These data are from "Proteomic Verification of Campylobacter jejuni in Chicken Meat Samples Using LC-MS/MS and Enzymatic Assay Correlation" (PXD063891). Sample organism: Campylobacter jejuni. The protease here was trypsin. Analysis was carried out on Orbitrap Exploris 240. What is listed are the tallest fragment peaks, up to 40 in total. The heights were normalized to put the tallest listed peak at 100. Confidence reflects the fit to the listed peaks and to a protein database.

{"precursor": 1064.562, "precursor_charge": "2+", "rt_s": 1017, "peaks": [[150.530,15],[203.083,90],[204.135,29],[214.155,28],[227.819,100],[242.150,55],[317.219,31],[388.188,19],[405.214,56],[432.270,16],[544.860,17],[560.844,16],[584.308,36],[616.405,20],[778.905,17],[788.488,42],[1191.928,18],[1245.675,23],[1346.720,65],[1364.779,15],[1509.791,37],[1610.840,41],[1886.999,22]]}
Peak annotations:
* 204.135 = y2
* 214.155 = a2
* 242.150 = b2
* 317.219 = y3
* 388.188 = b3-17
* 405.214 = b3
* 616.405 = y6
* 788.488 = y8
* 1245.675 = y12
* 1346.720 = y13
* 1509.791 = y14
* 1610.840 = y15
* 1886.999 = y17
Possible peptides:
1) QLYLTYTDENVATSVILGK | low
2) QLYLTYTNEDVATSVILGK | very low
Neutral mass: 2127.109 Da